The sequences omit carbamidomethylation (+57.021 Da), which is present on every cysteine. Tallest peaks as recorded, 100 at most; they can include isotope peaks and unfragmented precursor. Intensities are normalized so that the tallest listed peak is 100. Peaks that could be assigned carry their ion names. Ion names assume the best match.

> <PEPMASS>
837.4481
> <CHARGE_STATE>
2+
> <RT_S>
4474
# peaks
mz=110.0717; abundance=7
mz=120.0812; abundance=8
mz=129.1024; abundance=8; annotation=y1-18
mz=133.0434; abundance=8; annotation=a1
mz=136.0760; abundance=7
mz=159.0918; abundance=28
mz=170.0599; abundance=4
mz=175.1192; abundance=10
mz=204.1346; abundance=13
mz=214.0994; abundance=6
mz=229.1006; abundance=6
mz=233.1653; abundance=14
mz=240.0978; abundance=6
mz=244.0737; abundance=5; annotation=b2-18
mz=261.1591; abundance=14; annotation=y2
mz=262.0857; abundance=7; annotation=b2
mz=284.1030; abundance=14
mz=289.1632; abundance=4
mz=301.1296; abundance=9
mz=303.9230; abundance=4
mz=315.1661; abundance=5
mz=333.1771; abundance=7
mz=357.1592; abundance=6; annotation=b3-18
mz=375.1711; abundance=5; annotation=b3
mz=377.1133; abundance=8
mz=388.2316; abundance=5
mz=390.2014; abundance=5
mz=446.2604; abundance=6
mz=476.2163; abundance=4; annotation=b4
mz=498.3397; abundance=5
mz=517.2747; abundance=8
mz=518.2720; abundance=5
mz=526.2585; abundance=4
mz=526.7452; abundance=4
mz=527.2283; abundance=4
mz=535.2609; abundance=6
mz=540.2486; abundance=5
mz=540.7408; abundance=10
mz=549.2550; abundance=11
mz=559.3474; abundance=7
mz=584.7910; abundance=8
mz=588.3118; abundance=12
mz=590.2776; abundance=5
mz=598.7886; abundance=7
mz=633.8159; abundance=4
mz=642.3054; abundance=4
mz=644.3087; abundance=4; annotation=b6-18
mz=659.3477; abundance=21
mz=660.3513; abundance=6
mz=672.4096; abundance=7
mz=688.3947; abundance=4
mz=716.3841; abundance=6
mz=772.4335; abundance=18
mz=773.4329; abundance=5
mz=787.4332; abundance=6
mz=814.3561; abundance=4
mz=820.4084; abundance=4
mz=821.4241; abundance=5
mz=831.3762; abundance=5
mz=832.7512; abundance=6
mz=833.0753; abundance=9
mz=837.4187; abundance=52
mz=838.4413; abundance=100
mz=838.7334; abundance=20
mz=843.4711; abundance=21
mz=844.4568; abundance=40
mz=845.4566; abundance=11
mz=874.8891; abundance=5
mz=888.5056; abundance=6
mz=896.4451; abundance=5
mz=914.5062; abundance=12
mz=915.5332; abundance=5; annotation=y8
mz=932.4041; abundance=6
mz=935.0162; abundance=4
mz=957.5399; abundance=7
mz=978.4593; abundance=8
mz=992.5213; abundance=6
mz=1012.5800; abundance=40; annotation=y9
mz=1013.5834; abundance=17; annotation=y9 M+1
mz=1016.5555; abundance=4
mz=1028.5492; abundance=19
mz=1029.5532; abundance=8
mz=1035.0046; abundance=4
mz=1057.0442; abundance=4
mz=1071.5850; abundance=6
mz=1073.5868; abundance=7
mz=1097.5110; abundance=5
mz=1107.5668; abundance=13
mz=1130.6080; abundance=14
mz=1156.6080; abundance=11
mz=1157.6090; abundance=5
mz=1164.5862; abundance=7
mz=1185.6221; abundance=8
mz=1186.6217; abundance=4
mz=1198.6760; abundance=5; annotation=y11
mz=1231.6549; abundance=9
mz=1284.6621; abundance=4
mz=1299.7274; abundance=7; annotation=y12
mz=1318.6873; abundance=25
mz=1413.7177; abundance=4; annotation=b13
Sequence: CTLTSVPQTQALLNK, very strong
Modifications: only the fixed ones
Theoretical neutral mass: 1672.8818 Da
Precursor error: -0.1 ppm
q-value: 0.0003
From protein: Protein transport protein Sec24A (Sec24a, Q3U2P1)
Organism: Mus musculus
Precursor neutral mass: 1672.882 Da
Residues the ladder does not order: C1-T2, S5-V6, Q8-L13, N14-K15
Probably mixed in: FLEQQNAALAAEVNR, 2+, precursor 837.44. Ions: y1 175.1192, y2 289.1632, y3 388.2316, b3 390.2014, y4 517.2747, y5 588.3118, y6 659.3477, y7 772.4335, y8 843.4711, y9 914.5062, y10 1028.5492, y11 1156.6080, y12 1284.6621

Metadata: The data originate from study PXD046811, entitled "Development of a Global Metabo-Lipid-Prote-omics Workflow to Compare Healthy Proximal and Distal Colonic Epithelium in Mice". In terms of species, the sample is from Mus musculus. Recorded for this sample: genotype: wild type; health: healthy. For digestion, trypsin was used. Recorded with HCD fragmentation (instrument: Q Exactive HF-X).